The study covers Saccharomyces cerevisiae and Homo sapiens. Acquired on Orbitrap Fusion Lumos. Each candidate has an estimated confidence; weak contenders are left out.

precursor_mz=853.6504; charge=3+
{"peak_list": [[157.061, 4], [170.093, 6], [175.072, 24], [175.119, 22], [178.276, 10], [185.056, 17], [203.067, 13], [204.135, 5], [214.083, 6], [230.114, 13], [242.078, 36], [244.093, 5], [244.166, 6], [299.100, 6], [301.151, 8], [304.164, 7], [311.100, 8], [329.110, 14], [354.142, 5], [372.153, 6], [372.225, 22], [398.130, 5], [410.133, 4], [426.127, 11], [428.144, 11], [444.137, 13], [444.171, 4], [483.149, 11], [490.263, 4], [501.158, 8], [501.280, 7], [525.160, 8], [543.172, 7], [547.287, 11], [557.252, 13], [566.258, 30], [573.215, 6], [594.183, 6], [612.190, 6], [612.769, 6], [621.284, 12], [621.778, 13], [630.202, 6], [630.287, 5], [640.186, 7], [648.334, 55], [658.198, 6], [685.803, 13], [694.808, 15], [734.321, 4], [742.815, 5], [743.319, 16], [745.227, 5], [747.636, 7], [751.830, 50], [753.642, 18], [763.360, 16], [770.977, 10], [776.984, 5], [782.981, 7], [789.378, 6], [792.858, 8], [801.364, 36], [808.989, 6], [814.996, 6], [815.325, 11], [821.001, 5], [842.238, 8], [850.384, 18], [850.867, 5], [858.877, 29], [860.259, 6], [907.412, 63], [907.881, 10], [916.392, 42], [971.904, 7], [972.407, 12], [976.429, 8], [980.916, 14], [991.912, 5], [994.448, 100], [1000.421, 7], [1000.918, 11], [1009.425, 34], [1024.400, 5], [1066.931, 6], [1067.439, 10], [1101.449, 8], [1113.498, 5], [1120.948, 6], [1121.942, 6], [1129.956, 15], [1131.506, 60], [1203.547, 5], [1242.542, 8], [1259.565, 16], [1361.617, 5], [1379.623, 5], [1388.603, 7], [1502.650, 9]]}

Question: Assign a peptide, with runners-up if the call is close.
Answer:
1) DSGS[Phospho]DGEDDVNEQHSGSDTGSVER - 90%
2) DS[Phospho]GSDGEDDVNEQHSGSDTGSVER - 10%

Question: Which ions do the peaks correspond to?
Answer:
175.119	y1
304.164	y2
490.263	y4
547.287	y5
648.334	y6
763.360	y7
907.412	y9
994.448	y10
1131.506	y11
566.258	y11^2+
1259.565	y12
630.287	y12^2+
1388.603	y13
694.808	y13^2+
1502.650	y14
751.830	y14^2+
801.364	y15^2+
858.877	y16^2+
916.392	y17^2+
980.916	y18^2+
1009.425	y19^2+
1066.931	y20^2+
203.067	b2
976.429	y10-18
1113.498	y11-18
557.252	y11-18^2+
1242.542	y12-17
621.284	y12-18^2+
621.778	y12-17^2+
685.803	y13-18^2+
743.319	y14-17^2+
792.858	y15-17^2+
907.881	y17-17^2+
971.904	y18-18^2+
972.407	y18-17^2+
1000.421	y19-18^2+
1000.918	y19-17^2+
1101.449	y21-98^2+
1129.956	y22-98^2+
185.056	b2-18
242.078	b3-18
329.110	b4-98
444.137	b5-98
501.158	b6-98
630.202	b7-98
745.227	b8-98
860.259	b9-98
175.072	a2
821.001	p-98^3+
244.093	int NE
354.142	int NEQ-18
372.153	int NEQ
444.171	int DDVN
1067.439	y20^2+ 13C

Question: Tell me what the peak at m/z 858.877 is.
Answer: The signal at m/z 858.877 corresponds to y16^2+, namely the last 16 residues (DVNEQHSGSDTGSVER), charge 2+.

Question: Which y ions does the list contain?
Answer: y1, y2, y4, y5, y6, y7, y9, y10, y11, y12, y13, y14, y15, y16, y17, y18, y19 and y20.

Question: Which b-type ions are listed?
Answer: b2.